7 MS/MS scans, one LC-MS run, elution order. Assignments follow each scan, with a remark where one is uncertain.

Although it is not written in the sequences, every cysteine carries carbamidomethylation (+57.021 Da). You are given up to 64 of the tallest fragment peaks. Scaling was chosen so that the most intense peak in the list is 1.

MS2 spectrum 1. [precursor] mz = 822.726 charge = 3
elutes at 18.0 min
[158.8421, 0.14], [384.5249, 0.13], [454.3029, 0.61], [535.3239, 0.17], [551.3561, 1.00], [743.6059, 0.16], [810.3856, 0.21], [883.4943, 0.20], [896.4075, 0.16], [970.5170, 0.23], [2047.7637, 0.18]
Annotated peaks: y4 (454.3029), y5 +P (551.3561), y9 (883.4943), y10 +S (970.5170)
Match: SHNTTTTTTTTSSSSSSSSAPPPLK via the M+1 peak
ID confidence: low

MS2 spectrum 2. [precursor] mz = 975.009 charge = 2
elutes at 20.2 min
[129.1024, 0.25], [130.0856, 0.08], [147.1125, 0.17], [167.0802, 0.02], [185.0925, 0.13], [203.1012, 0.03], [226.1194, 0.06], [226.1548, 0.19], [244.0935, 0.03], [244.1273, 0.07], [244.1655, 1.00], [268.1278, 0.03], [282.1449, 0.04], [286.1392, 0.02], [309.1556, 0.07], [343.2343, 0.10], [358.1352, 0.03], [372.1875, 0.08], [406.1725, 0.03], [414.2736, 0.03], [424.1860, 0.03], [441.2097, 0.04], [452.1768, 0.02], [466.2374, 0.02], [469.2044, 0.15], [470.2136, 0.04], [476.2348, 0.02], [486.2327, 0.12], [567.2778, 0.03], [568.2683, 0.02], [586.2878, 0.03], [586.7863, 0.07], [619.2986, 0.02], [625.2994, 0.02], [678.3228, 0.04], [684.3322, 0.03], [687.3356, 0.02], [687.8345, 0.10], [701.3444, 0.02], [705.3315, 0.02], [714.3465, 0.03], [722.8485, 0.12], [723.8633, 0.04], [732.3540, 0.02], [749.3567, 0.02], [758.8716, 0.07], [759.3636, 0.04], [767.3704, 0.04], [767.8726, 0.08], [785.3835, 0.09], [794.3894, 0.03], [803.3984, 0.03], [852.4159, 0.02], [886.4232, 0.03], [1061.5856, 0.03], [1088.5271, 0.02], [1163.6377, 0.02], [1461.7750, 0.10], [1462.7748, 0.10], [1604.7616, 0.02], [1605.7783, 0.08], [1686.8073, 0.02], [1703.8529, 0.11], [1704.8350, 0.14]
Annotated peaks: y1 +K (147.1125), y2 +P (244.1655), y3 +V (343.2343), y4 +A (414.2736), y11 (1061.5856), y15 (1461.7750), b2 +KD (244.1273), b3 +Q (372.1875), b4 +N (486.2327), b6 +PT (684.3322), b7 +T (785.3835), b8 +T (886.4232), b10 +TT (1088.5271), b15 2+ (767.3704), b16 +A (1604.7616), b17 +V (1703.8529), b17 2+ (852.4159), y1-H2O (129.1024), y1-NH3 (130.0856), y2-H2O (226.1548), b2-H2O (226.1194), b4-NH3 (469.2044), b11-H2O 2+ (586.2878), b11-NH3 2+ (586.7863), b13-H2O 2+ (687.3356), b13-NH3 2+ (687.8345), b14-H2O 2+ (722.8485), b15-NH3 2+ (758.8716), b16-NH3 2+ (794.3894), b17-NH3 (1686.8073), internal-TT-H2O (185.0925), internal-TT (203.1012), internal-DQ (244.0935), internal-DQN (358.1352), internal-QNPT (441.2097), b15 2+ isotope (767.8726), y15 isotope (1462.7748), b16 isotope (1605.7783)
Match: KDQNPTTTTTTTTAAAVPK via the M+2 peak
ID confidence: high
Modified residues: none
Order not shown by the fragments: K1-D2, P5-T6, T11-A15

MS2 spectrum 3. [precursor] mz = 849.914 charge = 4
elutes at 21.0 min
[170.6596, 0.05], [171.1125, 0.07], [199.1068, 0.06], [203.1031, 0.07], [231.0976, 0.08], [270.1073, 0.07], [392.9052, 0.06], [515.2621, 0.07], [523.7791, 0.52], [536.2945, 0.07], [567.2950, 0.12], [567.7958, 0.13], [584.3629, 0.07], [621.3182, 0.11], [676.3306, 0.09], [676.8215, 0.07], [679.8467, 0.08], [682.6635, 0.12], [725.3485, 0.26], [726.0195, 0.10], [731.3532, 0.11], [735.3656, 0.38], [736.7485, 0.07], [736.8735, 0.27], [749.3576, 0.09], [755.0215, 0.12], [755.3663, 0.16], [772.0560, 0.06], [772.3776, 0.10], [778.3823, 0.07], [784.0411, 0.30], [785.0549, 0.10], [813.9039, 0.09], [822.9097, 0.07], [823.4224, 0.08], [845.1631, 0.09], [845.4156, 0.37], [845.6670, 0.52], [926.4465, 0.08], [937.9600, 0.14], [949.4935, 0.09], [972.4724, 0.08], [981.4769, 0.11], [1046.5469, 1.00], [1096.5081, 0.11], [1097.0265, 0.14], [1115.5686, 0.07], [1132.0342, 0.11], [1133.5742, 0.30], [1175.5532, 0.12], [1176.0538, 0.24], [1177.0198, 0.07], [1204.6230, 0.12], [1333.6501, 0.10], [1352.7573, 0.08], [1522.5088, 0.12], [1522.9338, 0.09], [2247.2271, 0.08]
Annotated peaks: y6 (621.3182), y7 +N (735.3656), y9 +TL (949.4935), y10 +P (1046.5469), y10 2+ (523.7791), y11 +S (1133.5742), y11 2+ (567.2950), y12 +A (1204.6230), y13 +E (1333.6501), b5 (584.3629), b10 2+ (536.2945), b13 2+ +TGE (679.8467), b14 2+ +N (736.8735), b15 2+ +A (772.3776), b15 3+ (515.2621), b16 2+ +T (822.9097), b18 2+ +TE (937.9600), b19 2+ +S (981.4769), b21 2+ +TE (1096.5081), b21 3+ (731.3532), b22 2+ +A (1132.0342), b22 3+ (755.0215), b23 2+ +S (1175.5532), b23 3+ (784.0411), y11-H2O (1115.5686), b16-H2O 2+ (813.9039), b19-H2O 2+ (972.4724), precursor-H2O 4+ (845.1631), precursor-NH3 4+ (845.4156), internal-TP-CO (171.1125), internal-TP (199.1068), internal-TT (203.1031), internal-TE (231.0976), y11 2+ isotope (567.7958), precursor-NH3 4+ isotope (845.6670), b23 2+ isotope (1176.0538)
Match: TRTPKPTSTTTGENATTESTEASPTLNGNTTTK via the M+1 peak
ID confidence: fairly high
Modified residues: none
Order not shown by the fragments: T1-K5, P6-T10, T11-E13, T17-E18, T25-L26, G28-K33

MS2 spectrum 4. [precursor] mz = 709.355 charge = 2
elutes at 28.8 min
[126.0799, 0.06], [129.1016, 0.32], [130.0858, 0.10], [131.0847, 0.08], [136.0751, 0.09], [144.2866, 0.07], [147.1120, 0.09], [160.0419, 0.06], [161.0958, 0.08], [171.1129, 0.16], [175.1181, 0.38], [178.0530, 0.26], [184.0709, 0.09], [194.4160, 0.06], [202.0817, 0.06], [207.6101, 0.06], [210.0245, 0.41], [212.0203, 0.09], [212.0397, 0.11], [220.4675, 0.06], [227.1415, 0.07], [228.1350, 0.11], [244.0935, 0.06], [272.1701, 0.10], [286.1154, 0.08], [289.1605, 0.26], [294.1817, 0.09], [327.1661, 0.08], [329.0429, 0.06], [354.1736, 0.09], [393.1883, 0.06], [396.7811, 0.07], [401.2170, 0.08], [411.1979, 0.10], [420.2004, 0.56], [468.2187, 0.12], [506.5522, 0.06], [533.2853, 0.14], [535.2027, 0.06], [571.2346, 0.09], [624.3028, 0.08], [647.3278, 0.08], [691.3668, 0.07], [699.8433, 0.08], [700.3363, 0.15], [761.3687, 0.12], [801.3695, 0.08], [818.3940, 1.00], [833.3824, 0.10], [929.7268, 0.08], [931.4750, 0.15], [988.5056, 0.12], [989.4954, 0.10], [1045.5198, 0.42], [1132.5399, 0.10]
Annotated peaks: y1 +R (175.1181), y2 +N (289.1605), y3 +M (420.2004), y4 +I (533.2853), y5 +N (647.3278), y6 +N (761.3687), y7 +G (818.3940), y8 +L (931.4750), y9 +G (988.5056), y10 +G (1045.5198), y11 +S (1132.5399), b2 +LG (171.1129), b3 +G (228.1350), y7-NH3 (801.3695), b5-H2O (354.1736), b6-H2O (411.1979), b7-H2O (468.2187), precursor-H2O 2+ (699.8433), precursor-NH3 2+ (700.3363), internal-GGS-H2O (184.0709), internal-GGS (202.0817), internal-GNN (286.1154)
Match: LGGGSGGLGNNIMNR via the M+1 peak
ID confidence: high
Modified residues: none
Order not shown by the fragments: L1-G2

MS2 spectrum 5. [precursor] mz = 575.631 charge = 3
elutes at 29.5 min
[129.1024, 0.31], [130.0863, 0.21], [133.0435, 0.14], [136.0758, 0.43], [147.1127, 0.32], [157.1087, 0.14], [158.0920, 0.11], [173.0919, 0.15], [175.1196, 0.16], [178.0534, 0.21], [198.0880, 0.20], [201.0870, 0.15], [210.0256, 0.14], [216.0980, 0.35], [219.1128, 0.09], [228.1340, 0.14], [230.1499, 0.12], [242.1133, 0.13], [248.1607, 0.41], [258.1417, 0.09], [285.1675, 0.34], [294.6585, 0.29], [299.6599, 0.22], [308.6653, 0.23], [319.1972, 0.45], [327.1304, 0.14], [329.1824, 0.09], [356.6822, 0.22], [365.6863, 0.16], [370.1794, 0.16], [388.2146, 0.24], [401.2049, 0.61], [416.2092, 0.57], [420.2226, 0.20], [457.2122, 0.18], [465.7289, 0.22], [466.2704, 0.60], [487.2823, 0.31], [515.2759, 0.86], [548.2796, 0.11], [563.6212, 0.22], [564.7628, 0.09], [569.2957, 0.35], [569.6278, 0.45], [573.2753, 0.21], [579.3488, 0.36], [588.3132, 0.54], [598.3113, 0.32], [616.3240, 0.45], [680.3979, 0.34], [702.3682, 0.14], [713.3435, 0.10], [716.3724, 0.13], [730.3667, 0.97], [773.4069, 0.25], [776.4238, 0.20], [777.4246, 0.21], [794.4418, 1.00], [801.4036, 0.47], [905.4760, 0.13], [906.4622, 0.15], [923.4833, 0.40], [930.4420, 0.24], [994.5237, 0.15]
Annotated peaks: y1 +K (147.1127), y2 +T (248.1607), y3 +A (319.1972), y4 +F (466.2704), y5 +L (579.3488), y6 +T (680.3979), y7 +N (794.4418), y8 +E (923.4833), y9 +A (994.5237), b2 +RQ (285.1675), b3 +M (416.2092), b4 +V (515.2759), b4 2+ (258.1417), b5 +T (616.3240), b5 2+ (308.6653), b6 +N (730.3667), b6 2+ (365.6863), b7 +A (801.4036), b7 2+ (401.2049), b8 +E (930.4420), b8 2+ (465.7289), b10 2+ +NT (573.2753), y1-H2O (129.1024), y1-NH3 (130.0863), y2-H2O (230.1499), y7-H2O (776.4238), y8-H2O (905.4760), y8-NH3 (906.4622), b5-H2O (598.3113), b5-H2O 2+ (299.6599), b6-NH3 (713.3435), b6-H2O 2+ (356.6822), b8-NH3 2+ (457.2122), b10-NH3 2+ (564.7628), a3 (388.2146), a4 (487.2823), a6 (702.3682), a7 (773.4069), precursor-H2O 3+ (569.2957), precursor-NH3 3+ (569.6278), internal-AT (173.0919), internal-TN-H2O (198.0880), internal-AE (201.0870), internal-TN (216.0980), internal-FA (219.1128), internal-NTL (329.1824), y7-H2O isotope (777.4246)
Match: RQMVTNAENTLFATK via the M+1 peak
ID confidence: high
Modified residues: none
Order not shown by the fragments: R1-Q2

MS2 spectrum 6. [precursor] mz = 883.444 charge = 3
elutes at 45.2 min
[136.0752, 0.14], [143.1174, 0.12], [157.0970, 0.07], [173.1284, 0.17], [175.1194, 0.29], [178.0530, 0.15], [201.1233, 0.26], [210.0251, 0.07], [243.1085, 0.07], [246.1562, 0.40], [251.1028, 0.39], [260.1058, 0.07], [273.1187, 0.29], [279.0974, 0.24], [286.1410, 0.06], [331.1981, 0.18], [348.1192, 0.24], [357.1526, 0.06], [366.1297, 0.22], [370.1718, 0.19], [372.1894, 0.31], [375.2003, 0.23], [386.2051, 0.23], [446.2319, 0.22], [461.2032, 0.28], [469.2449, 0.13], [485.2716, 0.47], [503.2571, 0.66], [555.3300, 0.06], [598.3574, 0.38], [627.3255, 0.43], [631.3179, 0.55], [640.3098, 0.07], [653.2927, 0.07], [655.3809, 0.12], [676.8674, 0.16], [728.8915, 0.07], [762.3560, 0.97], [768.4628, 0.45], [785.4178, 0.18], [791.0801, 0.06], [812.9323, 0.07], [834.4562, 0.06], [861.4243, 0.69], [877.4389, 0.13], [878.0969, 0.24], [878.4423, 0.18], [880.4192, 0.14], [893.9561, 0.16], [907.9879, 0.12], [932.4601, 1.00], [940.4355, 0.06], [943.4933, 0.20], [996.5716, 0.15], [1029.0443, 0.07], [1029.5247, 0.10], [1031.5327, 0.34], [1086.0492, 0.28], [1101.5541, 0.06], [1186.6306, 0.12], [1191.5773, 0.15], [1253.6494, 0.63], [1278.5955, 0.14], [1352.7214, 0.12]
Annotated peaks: y1 +R (175.1194), y2 +A (246.1562), y3 +E (375.2003), y4 +A (446.2319), y5 +G (503.2571), y6 +Q (631.3179), y7 +M (762.3560), y8 +V (861.4243), y9 +A (932.4601), y10 +V (1031.5327), y12 +SC (1278.5955), y18 2+ (940.4355), b2 +IS (201.1233), b4 +GQ (386.2051), b5 +V (485.2716), b6 +I (598.3574), b7 +G (655.3809), b8 +I (768.4628), b10 +DL (996.5716), b14-NH3 (1352.7214), a2 (173.1284), precursor-NH3 3+ (877.4389), internal-CV (260.1058), internal-SGQ (273.1187), internal-GID (286.1410), internal-SGQV (372.1894)
Match: ISGQVIGIDLGTTNSCVAVMQGAEAR via the M+1 peak
ID confidence: high
Modified residues: only the fixed ones
Order not shown by the fragments: I1-S2, G3-Q4, D9-L10, G11-N14, S15-C16

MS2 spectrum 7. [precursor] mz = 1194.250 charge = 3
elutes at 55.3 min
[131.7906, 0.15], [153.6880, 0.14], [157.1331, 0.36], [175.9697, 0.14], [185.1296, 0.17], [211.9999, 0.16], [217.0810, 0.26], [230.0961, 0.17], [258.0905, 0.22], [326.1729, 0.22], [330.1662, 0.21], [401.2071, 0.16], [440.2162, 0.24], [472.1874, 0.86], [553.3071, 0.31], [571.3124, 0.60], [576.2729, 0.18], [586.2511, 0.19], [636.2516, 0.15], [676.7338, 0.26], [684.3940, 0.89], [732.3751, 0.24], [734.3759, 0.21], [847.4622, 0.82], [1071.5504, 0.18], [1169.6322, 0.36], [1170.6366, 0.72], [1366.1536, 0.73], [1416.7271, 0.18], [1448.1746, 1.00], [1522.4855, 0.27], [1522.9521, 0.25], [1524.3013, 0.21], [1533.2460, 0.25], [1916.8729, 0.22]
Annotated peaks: y4 (576.2729), y6 +GV (732.3751), y10 (1169.6322), y24 2+ (1366.1536), b2 +AI (185.1296), b4 +SE (401.2071), b6 +LG (571.3124), b7 +I (684.3940), b8 +Y (847.4622), b6-H2O (553.3071), a2 (157.1331), internal-PC-CO (230.0961), internal-PC (258.0905), internal-DPL (326.1729), internal-ISE (330.1662), internal-DPNI (440.2162), internal-PCVD (472.1874), y10 isotope (1170.6366)
Match: AISELGIYPCVDPLDSTSLMMDPNIIGVEHYK via the M+3 peak
ID confidence: fairly high
Modified residues: only the fixed ones
Order not shown by the fragments: A1-I2, S3-E4, L5-G6, P9-D22, P23-I26, G27-V28, E29-K32

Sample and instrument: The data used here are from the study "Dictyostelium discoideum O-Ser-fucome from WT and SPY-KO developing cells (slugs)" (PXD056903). Source species: Dictyostelium discoideum. The proteins had been digested by trypsin. Fragmentation by HCD; spectra measured on Q Exactive Plus.